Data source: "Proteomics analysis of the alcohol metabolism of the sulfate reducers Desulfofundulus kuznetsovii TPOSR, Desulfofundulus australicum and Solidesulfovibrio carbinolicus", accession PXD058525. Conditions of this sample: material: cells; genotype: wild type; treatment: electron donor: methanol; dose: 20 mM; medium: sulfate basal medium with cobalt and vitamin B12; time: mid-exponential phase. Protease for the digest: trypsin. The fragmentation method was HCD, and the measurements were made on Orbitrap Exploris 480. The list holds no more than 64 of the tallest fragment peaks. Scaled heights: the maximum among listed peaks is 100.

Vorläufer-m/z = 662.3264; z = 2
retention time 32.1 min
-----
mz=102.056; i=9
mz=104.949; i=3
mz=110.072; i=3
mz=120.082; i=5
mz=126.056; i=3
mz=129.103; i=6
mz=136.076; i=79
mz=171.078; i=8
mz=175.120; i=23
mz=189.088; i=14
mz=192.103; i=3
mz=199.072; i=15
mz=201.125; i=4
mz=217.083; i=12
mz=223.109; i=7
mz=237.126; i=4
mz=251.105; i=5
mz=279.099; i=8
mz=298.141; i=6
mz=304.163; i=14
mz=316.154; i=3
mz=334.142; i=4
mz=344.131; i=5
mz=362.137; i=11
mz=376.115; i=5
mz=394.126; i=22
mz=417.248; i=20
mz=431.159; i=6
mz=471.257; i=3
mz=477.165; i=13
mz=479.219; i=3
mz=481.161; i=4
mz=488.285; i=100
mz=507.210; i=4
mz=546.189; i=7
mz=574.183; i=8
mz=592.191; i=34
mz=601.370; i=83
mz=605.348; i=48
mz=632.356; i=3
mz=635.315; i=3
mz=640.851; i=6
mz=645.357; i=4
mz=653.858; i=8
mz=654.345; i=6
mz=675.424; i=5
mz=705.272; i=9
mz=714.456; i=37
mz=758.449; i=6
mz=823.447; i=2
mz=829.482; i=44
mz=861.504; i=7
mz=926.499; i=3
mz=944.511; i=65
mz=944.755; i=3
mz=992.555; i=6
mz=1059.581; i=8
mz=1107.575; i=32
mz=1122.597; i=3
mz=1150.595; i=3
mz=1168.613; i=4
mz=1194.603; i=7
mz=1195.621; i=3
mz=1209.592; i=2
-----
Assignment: ESYDDLIALER
Match confidence: 99%
Other candidates: none
Theoretical neutral mass: 1322.6354 Da | Mass error: +2.1 ppm | Cleavages seen: 10 of 10 | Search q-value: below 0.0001 | Protein match: Diaminopimelate decarboxylase (lysA, A0A4P6HKB5) | Residues: 402-412 | Measured neutral mass: 1322.638 Da | Residues whose order the peaks leave open: none
Marked peaks:
-----
mz=102.056; i=9; id=a1
mz=104.949; i=3; id=none
mz=110.072; i=3; id=none
mz=120.082; i=5; id=none
mz=126.056; i=3; id=none
mz=129.103; i=6; id=none
mz=136.076; i=79; id=imm Y
mz=171.078; i=8; id=none
mz=175.120; i=23; id=y1
mz=189.088; i=14; id=a2
mz=192.103; i=3; id=none
mz=199.072; i=15; id=b2-H2O
mz=201.125; i=4; id=none
mz=217.083; i=12; id=b2
mz=223.109; i=7; id=SY-CO internal
mz=237.126; i=4; id=none
mz=251.105; i=5; id=SY internal
mz=279.099; i=8; id=YD internal
mz=298.141; i=6; id=none
mz=304.163; i=14; id=y2
mz=316.154; i=3; id=none
mz=334.142; i=4; id=none
mz=344.131; i=5; id=none
mz=362.137; i=11; id=b3-H2O
mz=376.115; i=5; id=none
mz=394.126; i=22; id=YDD internal
mz=417.248; i=20; id=y3
mz=431.159; i=6; id=none
mz=471.257; i=3; id=y4-NH3
mz=477.165; i=13; id=b4-H2O
mz=479.219; i=3; id=none
mz=481.161; i=4; id=SYDD internal
mz=488.285; i=100; id=y4
mz=507.210; i=4; id=YDDL internal
mz=546.189; i=7; id=none
mz=574.183; i=8; id=none
mz=592.191; i=34; id=b5-H2O
mz=601.370; i=83; id=y5
mz=605.348; i=48; id=none
mz=632.356; i=3; id=none
mz=635.315; i=3; id=none
mz=640.851; i=6; id=none
mz=645.357; i=4; id=none
mz=653.858; i=8; id=none
mz=654.345; i=6; id=none
mz=675.424; i=5; id=none
mz=705.272; i=9; id=b6-H2O
mz=714.456; i=37; id=y6
mz=758.449; i=6; id=none
mz=823.447; i=2; id=none
mz=829.482; i=44; id=y7
mz=861.504; i=7; id=none
mz=926.499; i=3; id=y8-H2O
mz=944.511; i=65; id=y8
mz=944.755; i=3; id=none
mz=992.555; i=6; id=none
mz=1059.581; i=8; id=none
mz=1107.575; i=32; id=y9
mz=1122.597; i=3; id=none
mz=1150.595; i=3; id=none
mz=1168.613; i=4; id=none
mz=1194.603; i=7; id=y10
mz=1195.621; i=3; id=none
mz=1209.592; i=2; id=none
-----